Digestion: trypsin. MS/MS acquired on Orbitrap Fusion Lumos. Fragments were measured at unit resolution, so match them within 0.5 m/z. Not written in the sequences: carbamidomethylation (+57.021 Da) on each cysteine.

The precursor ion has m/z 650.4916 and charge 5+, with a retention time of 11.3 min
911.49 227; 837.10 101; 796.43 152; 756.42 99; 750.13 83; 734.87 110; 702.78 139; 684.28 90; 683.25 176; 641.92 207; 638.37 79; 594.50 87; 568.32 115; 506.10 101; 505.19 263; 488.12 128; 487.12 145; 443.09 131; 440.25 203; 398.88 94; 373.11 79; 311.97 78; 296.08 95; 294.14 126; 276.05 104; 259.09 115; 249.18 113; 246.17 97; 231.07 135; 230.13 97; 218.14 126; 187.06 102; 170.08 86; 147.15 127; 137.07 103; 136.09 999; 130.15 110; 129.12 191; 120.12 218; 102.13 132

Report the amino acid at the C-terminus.
K, that is, lysine.

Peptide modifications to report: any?
Yes, it is modified: oxidation on M11.

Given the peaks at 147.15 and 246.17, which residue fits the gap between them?
Between the peaks lies a gap of 99.02, matching valine (V), for which the residue mass is 99.07.

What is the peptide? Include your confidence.
QFDNYGEEFTM(+15.99)HDTIGCYLDIDKGHVK, 98%

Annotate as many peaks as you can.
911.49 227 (y(8)); 837.10 101 (?); 796.43 152 (y(7)); 756.42 99 (?); 750.13 83 (?); 734.87 110 (?); 702.78 139 (?); 684.28 90 (y(6) 13C); 683.25 176 (y(6)); 641.92 207 (?); 638.37 79 (?); 594.50 87 (y(10)^2); 568.32 115 (y(5)); 506.10 101 (b(4) 13C); 505.19 263 (b(4)); 488.12 128 (?); 487.12 145 (b(4)-H2O); 443.09 131 (?); 440.25 203 (y(4)); 398.88 94 (y(7)^2); 373.11 79 (b(3)-H2O); 311.97 78 (?); 296.08 95 (?); 294.14 126 (?); 276.05 104 (b(2)); 259.09 115 (b(2)-NH3); 249.18 113 (?); 246.17 97 (y(2)); 231.07 135 (?); 230.13 97 (?); 218.14 126 (?); 187.06 102 (?); 170.08 86 (?); 147.15 127 (y(1)); 137.07 103 (?); 136.09 999 (Imm-Y); 130.15 110 (?); 129.12 191 (y(1)-H2O); 120.12 218 (Imm-F); 102.13 132 (?)

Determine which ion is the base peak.
It is Imm-Y at m/z 136.09: the immonium ion of tyrosine.

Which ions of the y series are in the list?
y1, y2, y4, y5, y6, y7, y8 and y10.

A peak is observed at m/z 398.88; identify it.
The m/z 398.88 peak is y(7)^2, meaning the last 7 residues (IDKGHVK), charge 2+.

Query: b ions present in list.
b2 and b4.